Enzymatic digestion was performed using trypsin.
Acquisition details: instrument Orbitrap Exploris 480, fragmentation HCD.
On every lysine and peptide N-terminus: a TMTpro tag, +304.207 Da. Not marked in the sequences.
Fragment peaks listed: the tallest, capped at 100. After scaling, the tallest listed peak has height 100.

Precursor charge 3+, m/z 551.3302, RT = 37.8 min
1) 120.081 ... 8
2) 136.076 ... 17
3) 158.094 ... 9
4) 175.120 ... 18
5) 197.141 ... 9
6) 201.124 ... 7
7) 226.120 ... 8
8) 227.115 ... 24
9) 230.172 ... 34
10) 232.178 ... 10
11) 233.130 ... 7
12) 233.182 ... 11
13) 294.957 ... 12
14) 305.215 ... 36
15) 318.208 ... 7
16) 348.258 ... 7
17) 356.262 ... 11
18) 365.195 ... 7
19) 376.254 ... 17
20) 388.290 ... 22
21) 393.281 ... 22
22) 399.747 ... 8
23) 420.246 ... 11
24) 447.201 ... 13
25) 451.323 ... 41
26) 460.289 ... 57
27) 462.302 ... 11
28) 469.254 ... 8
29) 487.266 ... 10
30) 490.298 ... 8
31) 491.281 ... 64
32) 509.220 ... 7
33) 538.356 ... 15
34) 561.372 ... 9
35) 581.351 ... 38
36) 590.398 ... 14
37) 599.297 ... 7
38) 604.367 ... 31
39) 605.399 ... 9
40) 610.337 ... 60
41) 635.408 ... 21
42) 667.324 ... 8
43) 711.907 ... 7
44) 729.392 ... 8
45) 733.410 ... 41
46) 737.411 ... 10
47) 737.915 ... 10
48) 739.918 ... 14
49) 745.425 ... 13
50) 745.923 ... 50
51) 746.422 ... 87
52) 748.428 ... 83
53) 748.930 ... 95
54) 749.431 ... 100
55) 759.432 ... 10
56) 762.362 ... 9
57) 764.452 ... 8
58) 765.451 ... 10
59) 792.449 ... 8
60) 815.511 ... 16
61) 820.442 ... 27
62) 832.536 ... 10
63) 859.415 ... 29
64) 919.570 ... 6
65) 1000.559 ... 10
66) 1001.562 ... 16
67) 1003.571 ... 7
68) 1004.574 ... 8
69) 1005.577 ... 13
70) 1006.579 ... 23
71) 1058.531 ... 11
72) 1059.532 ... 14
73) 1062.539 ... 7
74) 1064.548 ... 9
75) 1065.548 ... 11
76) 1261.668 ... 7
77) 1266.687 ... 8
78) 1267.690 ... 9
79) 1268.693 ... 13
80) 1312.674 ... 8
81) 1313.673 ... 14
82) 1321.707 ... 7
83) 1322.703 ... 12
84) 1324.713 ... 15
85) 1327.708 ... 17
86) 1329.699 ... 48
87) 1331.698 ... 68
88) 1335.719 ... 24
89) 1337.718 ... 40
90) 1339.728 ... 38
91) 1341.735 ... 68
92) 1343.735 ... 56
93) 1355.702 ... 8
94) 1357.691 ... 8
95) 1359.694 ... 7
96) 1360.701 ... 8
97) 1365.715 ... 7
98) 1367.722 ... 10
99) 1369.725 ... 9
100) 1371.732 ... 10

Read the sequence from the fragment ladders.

Taking the precursor at m/z 551.3302 with its charge of 3+, we get a neutral mass of 1650.969 Da.

y fragments, read from the C-terminus, starting with one water and one proton (19.018):
y1 451.323: +432.305 = K(+304.21)
y ion 832.536: +381.213 = a gap (residues unknown)
y ion 919.570: +87.034 = S
MH+ minus the last y ion: 732.41 = a gap (residues unknown)

b series, N-terminal end first, starting from the mass of a proton (1.007):
b1 376.254: +375.247 = A with the terminal +304.21
b2 491.281: +115.027 = D
b3 604.367: +113.086 = L/I
b4 733.410: +129.043 = E
b5 820.442: +87.032 = S

Sequence with mass gaps: ADLES[381.213]K. L stands for leucine or isoleucine, which have the same mass.

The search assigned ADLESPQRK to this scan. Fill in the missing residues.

PQR accounts for the 381.213 gap (calc. 381.212).
Total: 1650.955 Da calculated, 1650.969 Da from the precursor.

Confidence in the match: confident, 99%
Peak annotations: {"whole tag": 305.215, "a1": 348.258, "b1": 376.254, "y1": 451.323, "y5++": 460.289, "b2": 491.281, "y7++": 581.351, "y2-NH3": 590.398, "b3": 604.367, "b4": 733.410, "a5": 792.449, "y4-NH3": 815.511, "b5": 820.442, "y4": 832.536, "y5": 919.570}